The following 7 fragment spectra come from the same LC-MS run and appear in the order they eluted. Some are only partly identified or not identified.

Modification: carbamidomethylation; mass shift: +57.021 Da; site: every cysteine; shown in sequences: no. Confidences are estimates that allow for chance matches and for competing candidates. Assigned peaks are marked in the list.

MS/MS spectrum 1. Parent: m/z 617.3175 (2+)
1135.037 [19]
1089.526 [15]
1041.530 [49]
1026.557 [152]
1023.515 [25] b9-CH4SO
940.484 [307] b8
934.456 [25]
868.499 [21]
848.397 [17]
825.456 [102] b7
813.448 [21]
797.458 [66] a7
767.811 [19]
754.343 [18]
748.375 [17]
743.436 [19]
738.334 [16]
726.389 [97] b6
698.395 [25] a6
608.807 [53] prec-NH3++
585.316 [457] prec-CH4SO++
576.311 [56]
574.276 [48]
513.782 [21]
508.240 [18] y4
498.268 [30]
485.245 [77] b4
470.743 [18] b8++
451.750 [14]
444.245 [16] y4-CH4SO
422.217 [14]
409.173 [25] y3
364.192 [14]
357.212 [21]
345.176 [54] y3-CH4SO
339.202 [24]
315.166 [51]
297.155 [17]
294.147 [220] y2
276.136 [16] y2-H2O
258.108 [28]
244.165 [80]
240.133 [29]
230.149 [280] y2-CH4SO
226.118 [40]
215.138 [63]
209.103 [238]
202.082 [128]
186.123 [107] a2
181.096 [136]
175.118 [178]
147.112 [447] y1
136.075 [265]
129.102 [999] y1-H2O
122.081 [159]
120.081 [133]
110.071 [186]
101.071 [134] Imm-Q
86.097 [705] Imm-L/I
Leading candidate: NVRDQLVDM[+15.9949]K (confidence 75%); alternatively another sequence or form (confidence 25%)
Neutral mass: 1232.620 Da

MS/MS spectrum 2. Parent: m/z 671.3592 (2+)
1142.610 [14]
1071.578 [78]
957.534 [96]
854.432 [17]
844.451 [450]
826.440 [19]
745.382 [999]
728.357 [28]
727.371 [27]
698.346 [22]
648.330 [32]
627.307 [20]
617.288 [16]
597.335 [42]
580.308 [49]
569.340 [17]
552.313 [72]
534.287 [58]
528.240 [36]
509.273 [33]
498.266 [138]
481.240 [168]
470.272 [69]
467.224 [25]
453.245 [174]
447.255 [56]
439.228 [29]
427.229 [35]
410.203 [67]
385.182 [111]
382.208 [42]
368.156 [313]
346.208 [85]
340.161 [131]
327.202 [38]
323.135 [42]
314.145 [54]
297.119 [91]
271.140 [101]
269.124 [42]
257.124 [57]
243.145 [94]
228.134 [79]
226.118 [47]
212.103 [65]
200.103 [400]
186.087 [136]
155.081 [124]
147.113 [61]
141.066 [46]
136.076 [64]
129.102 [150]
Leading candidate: unknown
Neutral mass: 1340.704 Da

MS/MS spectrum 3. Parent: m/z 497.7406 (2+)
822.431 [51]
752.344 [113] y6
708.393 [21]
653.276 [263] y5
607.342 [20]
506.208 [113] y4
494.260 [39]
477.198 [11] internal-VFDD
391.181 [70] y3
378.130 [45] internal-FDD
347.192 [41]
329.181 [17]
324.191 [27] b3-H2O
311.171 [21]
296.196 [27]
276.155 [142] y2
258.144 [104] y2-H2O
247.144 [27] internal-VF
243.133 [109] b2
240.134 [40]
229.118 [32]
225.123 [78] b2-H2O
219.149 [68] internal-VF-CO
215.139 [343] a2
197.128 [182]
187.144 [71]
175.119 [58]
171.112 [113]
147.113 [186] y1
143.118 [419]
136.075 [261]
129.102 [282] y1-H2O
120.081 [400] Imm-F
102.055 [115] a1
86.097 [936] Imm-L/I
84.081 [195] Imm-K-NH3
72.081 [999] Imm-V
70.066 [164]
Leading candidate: ELVFDDEK (confidence 95%)
PTMs: none | Calculated mass: 993.4655 Da | Neutral mass: 993.467 Da

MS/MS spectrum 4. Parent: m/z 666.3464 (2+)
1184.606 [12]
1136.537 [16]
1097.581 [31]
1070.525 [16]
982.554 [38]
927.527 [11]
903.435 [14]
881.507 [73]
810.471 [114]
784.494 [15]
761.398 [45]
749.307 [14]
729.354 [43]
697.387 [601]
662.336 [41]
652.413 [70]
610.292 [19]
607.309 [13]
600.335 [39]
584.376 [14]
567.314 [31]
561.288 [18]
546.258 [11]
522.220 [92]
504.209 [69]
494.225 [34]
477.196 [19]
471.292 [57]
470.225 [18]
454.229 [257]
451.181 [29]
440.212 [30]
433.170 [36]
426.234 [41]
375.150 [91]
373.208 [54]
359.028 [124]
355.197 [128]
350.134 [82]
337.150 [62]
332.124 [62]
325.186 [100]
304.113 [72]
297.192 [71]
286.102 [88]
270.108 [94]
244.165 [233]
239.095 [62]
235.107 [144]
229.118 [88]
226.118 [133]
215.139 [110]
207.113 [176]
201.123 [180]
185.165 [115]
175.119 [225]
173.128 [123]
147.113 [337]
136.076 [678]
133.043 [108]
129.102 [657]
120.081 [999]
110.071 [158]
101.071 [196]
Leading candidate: no confident match
Neutral mass: 1330.678 Da

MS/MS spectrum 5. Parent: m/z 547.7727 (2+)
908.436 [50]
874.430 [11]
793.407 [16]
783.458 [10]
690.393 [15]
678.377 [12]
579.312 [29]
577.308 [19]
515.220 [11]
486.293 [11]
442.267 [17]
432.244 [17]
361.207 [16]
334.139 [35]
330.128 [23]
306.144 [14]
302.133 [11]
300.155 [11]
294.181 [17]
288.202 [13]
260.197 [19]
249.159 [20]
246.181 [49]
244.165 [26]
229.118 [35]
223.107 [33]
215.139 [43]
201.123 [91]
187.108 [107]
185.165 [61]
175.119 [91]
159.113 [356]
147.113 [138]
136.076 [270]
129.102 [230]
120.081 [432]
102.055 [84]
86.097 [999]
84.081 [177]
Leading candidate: none found
Neutral mass: 1093.531 Da

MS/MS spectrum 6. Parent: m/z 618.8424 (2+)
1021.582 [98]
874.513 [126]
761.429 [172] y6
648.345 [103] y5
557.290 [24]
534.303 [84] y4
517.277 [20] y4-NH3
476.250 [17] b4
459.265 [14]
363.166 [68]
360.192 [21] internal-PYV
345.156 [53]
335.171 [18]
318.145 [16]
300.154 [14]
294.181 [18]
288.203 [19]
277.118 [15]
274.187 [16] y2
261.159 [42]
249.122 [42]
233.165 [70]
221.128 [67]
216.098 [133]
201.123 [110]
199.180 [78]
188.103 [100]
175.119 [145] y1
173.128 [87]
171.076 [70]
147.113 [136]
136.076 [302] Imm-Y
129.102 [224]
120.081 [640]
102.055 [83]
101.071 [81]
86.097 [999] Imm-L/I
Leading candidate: KSPYLNPYVR (confidence 90%)
PTMs: none | Calculated mass: 1235.6663 Da | Neutral mass: 1235.670 Da

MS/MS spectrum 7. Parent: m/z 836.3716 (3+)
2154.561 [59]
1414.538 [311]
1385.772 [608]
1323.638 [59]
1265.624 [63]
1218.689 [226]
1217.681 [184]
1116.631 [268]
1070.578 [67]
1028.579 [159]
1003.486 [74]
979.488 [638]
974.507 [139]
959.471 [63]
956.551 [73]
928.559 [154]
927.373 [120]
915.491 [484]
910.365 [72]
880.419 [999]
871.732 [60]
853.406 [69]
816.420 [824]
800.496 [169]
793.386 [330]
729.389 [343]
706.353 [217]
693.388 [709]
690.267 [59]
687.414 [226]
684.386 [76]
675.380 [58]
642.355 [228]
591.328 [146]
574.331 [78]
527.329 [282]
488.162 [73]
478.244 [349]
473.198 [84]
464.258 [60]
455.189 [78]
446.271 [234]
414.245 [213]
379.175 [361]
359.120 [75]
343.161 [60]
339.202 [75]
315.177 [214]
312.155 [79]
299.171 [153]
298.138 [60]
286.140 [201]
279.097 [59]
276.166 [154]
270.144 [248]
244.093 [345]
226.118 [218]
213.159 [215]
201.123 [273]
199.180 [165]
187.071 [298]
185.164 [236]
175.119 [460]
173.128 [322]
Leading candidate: not identified
Neutral mass: 2506.093 Da
Several fragments fit a peptide of similar m/z: DAVPATSTQILQGITR, 2+, precursor 835.96. Ions: 175.119 y1, 187.071 b2, 276.166 y2, 286.140 b3, 446.271 y4, 574.331 y5, 687.414 y6, 800.496 y7, 928.559 y8, 1116.631 y10, 1217.681 y11, 1385.772 y13

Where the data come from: The biological material was derived from Bos taurus. Sample details: material: rumen fluid; extract: SDS lysate, in-gel tryptic digest. The proteins were cleaved with trypsin. The measurements were made on Q Exactive HF.